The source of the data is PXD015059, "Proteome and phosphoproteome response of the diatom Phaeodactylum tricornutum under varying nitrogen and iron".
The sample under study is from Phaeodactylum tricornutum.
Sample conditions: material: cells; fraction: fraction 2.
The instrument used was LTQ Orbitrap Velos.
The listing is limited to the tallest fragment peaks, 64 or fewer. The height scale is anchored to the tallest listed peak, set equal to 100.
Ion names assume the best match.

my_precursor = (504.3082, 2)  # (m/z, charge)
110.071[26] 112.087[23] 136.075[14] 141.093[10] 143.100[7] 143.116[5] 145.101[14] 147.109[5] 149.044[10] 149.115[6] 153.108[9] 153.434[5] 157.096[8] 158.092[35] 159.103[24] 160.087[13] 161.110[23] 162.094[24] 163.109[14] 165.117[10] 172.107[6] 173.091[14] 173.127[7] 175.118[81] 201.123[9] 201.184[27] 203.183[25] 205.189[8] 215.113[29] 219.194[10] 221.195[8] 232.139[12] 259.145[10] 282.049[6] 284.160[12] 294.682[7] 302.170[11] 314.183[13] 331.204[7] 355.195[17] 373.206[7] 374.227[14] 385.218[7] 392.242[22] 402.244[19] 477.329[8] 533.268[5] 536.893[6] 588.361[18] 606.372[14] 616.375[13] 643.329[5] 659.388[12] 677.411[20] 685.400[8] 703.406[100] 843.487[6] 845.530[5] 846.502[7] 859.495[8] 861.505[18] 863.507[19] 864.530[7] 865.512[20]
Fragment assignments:
- 112.087: imm(R-NH3)
- 158.092: y1-NH3
- 175.118: y1
- 215.113: y2-NH3
- 232.139: y2
- 314.183: y3-NH3
- 331.204: y3
- 385.218: y4-NH3
- 392.242: b1
- 402.244: y4
- 477.329: a2
- 588.361: b3-H2O
- 606.372: b3
- 616.375: y6
- 677.411: b4
Candidate sequences:
- [+304.2054]-SLTAVGR | almost certain
PTMs: an iTRAQ 8-plex tag on the N-terminus
Molecular formula: C36[13C]7H78N13[15N]O13
Precursor mass error: -5.9 ppm
Bond coverage: 5 of 6
Residues whose order the peaks leave open: L2-T3